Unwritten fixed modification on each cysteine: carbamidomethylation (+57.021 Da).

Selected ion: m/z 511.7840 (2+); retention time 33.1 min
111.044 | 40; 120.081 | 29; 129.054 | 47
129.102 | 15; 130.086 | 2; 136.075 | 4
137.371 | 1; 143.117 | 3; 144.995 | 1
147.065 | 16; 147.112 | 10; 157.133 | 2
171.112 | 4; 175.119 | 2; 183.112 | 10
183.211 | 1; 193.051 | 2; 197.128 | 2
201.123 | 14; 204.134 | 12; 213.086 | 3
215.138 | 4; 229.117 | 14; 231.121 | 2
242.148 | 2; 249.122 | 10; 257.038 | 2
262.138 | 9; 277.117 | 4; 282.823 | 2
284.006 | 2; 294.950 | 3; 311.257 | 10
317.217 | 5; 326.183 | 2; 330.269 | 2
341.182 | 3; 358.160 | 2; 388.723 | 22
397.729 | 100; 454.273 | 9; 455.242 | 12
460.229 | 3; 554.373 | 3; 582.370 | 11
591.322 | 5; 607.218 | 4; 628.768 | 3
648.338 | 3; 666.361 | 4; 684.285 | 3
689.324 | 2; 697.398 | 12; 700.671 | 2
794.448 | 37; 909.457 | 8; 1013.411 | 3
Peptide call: LDPDKHLGK (99%)
PTMs: none | Elemental formula: C45H75N13O14 | Precursor error: -2.1 ppm | Intensity explained: 54% | From protein: Diphthine--ammonia ligase (DPH6, Q7L8W6) | Protein's organism: Homo sapiens
Ions assigned: 129.102 = y_1-H2O, 130.086 = y_1-NH3, 143.117 = int. LG-CO, 147.112 = y_1, 171.112 = int. LG, 201.123 = a_2, 204.134 = y_2, 213.086 = int. DP, 229.117 = b_2, 317.217 = y_3, 341.182 = int. PDK, 388.723 = y_7-H2O++, 397.729 = y_7++, 454.273 = y_4, 455.242 = y_8++, 582.370 = y_5, 591.322 = int. PDKHL, 689.324 = b_6-NH3, 697.398 = y_6, 794.448 = y_7

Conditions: The sample under study is from Homo sapiens. Ion dissociation was performed by HCD.